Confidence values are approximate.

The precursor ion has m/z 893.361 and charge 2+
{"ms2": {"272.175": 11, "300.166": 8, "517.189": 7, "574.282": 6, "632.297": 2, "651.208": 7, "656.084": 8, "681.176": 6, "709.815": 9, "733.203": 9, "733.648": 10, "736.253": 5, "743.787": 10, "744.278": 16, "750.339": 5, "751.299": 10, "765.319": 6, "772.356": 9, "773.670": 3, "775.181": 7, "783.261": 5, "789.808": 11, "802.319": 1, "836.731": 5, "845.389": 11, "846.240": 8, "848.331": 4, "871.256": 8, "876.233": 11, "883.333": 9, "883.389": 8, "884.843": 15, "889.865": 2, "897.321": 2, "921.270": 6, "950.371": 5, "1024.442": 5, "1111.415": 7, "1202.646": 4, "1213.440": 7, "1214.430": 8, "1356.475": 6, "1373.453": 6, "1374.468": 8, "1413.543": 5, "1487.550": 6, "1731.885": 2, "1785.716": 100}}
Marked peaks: y6 765.319, y10 1213.440, y11 1373.453, y12++ 743.787, b2 300.166, b7 950.371, a2 272.175, p-NH3++ 884.843, p 1785.716, y11 iso1 1374.468
Assignment: WIIC[+57.0215]C[+57.0215]C[+57.0215]GATEC[+57.0215]EAR
Posterior probability: 0.90
Alternatives: nothing close
PTMs: carbamidomethylation on C4, carbamidomethylation on C5, carbamidomethylation on C6 and carbamidomethylation on C11 | Formula: C71H112N22O24S4 | Calculated monoisotopic mass: 1784.7103 Da | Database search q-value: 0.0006 | Source protein: Barrier-to-autointegration factor-like protein (Banf2, Q8BVR0) | Protein positions: 63-76 | Organism: Mus musculus

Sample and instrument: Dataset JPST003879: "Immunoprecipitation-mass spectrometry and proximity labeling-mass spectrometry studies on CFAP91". The sample is from Mus musculus. Sample conditions: method: nanoLC-MS/MS, timsTOF Pro. For digestion, trypsin was used.